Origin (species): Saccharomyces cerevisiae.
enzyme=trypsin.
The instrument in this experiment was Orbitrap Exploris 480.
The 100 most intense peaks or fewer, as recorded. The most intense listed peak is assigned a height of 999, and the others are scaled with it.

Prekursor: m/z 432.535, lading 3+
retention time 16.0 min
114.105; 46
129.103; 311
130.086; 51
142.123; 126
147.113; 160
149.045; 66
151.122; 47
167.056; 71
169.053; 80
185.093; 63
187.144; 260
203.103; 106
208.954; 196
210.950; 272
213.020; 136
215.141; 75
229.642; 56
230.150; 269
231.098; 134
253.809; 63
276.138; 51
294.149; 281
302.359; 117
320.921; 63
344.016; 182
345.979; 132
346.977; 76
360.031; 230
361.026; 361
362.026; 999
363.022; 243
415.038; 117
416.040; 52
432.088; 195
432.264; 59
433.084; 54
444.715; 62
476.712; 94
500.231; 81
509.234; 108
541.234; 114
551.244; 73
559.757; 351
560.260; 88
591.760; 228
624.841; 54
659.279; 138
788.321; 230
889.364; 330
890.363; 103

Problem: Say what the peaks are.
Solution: y(1) +K (147.11), y(2) +M(ox) (294.15), y(8)^2 (476.71), y(9)^2 +E (541.23), y(10)^2 +T (591.76), b(2) +IT (215.14), y(1)-H2O (129.10), y(1)-NH3 (130.09), y(2)-CH4SO (230.15), y(2)-H2O (276.14), y(8)-CH4SO^2 (444.72), y(9)-CH4SO^2 (509.23), y(10)-CH4SO^2 (559.76), a(2) (187.14), y(10)-CH4SO^2+i (560.26)

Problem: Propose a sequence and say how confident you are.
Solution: ITEADRSNDM(ox)K (0.99)

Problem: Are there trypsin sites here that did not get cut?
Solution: It contains 1, located after R6.

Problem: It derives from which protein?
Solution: Large ribosomal subunit protein mL46 (MRPL17, P36528), residues 146 to 156.